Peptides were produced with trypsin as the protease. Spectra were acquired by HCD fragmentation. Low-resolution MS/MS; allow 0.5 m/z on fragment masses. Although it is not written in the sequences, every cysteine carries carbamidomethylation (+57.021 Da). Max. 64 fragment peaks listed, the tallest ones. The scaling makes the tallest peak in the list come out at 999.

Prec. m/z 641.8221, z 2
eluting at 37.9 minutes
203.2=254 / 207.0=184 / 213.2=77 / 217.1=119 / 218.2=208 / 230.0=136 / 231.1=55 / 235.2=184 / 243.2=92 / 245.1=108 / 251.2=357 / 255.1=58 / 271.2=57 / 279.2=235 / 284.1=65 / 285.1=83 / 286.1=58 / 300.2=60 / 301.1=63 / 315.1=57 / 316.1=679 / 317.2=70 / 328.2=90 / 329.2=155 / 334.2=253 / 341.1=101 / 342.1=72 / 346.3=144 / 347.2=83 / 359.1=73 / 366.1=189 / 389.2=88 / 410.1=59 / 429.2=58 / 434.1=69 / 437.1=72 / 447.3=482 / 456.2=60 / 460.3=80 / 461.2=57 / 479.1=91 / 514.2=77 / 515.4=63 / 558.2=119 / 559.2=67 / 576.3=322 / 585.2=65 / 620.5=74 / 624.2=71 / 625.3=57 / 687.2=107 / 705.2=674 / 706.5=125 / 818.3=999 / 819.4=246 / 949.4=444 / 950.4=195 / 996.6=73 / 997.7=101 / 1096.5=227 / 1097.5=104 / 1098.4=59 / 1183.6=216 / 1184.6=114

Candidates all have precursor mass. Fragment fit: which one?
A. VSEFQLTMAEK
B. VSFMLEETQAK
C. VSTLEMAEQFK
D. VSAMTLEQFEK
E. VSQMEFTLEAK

B fits best. Matched b and y ions: 5 for A, 11 for B, 2 for C, 5 for D and 6 for E.

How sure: near certain, 99%
Peak assignments: {"y2+": 218.2, "y3+": 346.3, "y4+": 447.3, "y5+": 576.3, "y6+": 705.2, "y7+": 818.3, "y8+": 949.4, "y9+": 1096.5, "y10+": 1183.6, "b3+": 334.2, "y3-H2O+": 328.2, "y3-NH3+": 329.2, "y4-H2O+": 429.2, "y5-H2O+": 558.2, "y6-H2O+": 687.2, "b3-H2O+": 316.1, "a4+": 437.1, "y7+ isotope": 819.4, "y8+ isotope": 950.4, "y9+ isotope": 1097.5, "y10+ isotope": 1184.6}